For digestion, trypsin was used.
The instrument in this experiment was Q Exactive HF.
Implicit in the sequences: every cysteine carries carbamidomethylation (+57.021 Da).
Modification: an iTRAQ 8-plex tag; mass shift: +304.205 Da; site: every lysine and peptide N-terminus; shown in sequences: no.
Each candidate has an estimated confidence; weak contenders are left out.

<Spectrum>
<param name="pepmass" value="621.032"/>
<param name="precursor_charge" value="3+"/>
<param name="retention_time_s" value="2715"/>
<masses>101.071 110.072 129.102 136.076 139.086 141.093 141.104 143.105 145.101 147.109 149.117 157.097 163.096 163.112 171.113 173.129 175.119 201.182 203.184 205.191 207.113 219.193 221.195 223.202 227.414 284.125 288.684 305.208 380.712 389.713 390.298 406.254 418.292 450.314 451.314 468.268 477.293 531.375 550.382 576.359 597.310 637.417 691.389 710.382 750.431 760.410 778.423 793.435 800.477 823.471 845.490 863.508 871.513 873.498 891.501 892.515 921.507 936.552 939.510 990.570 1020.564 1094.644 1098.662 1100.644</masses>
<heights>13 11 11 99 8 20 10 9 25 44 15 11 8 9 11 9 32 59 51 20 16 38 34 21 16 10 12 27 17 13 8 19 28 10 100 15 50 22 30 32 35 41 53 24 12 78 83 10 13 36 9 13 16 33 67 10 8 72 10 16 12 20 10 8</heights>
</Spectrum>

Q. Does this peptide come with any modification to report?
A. No, none to report.

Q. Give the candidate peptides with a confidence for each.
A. TAVDSLVAYSVK
Match probability: 0.99
Other possibilities: none close

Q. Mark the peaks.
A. 136.076 [immonium Y], 171.113 [int(AV)], 305.208 [intact tag], 406.254 [b1], 451.314 [y1], 477.293 [b2], 550.382 [y2], 576.359 [b3], 637.417 [y3], 691.389 [b4], 760.410 [b5-H2O], 778.423 [b5], 800.477 [y4], 863.508 [a6], 871.513 [y5], 873.498 [b6-H2O], 891.501 [b6], 990.570 [b7]

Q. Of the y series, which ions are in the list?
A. y1, y2, y3, y4 and y5.

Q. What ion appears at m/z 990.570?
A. Ion: b7. m/z: 990.570. Corresponds to the first 7 residues (TAVDSLV), charge 1+.

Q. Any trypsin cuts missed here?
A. Zero missed sites.